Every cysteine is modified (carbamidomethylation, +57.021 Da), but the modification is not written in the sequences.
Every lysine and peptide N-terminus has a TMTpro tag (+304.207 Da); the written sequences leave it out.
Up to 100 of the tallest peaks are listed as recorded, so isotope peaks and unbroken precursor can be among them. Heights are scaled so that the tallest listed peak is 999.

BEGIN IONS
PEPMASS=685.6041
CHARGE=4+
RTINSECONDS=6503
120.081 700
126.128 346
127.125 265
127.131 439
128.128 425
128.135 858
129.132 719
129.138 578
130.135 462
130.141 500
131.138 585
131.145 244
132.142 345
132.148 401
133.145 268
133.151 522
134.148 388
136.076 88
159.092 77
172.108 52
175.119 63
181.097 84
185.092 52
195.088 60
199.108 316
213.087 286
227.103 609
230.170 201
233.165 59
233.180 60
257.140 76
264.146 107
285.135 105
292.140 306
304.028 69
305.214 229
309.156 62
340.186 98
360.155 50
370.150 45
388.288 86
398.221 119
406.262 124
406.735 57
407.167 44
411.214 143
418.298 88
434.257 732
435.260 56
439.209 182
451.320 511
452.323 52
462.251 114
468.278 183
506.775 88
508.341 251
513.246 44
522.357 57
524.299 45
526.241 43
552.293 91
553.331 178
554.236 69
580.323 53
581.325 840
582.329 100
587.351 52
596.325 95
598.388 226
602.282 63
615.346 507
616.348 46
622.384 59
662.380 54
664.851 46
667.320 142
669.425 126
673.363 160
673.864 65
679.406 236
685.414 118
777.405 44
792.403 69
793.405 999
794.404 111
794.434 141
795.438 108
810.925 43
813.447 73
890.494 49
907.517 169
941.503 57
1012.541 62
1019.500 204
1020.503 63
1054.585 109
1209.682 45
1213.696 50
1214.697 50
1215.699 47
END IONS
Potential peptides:
- EFPDPEIFDPGHFLDGNGK: 99%
Mods: only the fixed ones
Molecular formula: C114[13C]14H185N25[15N]4O37
Precursor error: +1.3 ppm
Share of listed intensity explained: 82%
Backbone bonds with an ion: 13 of 18
Precursor neutral mass: 2738.387 Da
Peaks accounted for: 793.405 (b4); 128.135 (reporter); 581.325 (b2); 434.257 (b1); 129.132 (reporter); 120.081 (Imm-F); 227.103 (PE internal); 131.138 (reporter); 129.138 (reporter); 133.151 (reporter); 451.320 (y1); 130.141 (reporter); 130.135 (reporter); 127.131 (reporter); 128.128 (reporter); 132.148 (reporter); 134.148 (reporter); 126.128 (reporter); 132.142 (reporter); 199.108 (PE-CO internal); 292.140 (PGH internal); 213.087 (PD internal); 133.145 (reporter); 127.125 (reporter); 508.341 (y2); 131.145 (reporter); 679.406 (y4); 305.214 (cleaved tag); 1019.500 (b6); 439.209 (PGHF internal); 553.331 (a2); 907.517 (y6); 673.363 (y10(2+)); 667.320 (PGHFLD internal); 794.434 (y5); 406.262 (a1); 398.221 (HFL internal); 794.404 (b4 iso1); 1054.585 (y7); 795.438 (y5 iso1); 285.135 (HF internal); 582.329 (b2 iso1); 340.186 (PEI internal); 596.325 (y8(2+)); 552.293 (PGHFL internal); 257.140 (HF-CO internal); 673.864 (y10(2+) iso1); 1020.503 (b6 iso1); 602.282 (PEIFD internal); 195.088 (GH internal); 622.384 (y3); 435.260 (b1 iso1); 662.380 (y4-NH3); 452.323 (y1 iso1); 185.092 (PD-CO internal); 360.155 (FPD internal); 890.494 (y6-NH3); 664.851 (y10-NH3(2+)); 777.405 (y5-NH3); 407.167 (DPGH internal); 513.246 (HFLD internal)

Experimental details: The biological material was derived from Rattus norvegicus. Protein digestion was performed with trypsin. MS2 spectra: HCD, acquired on Q Exactive HF.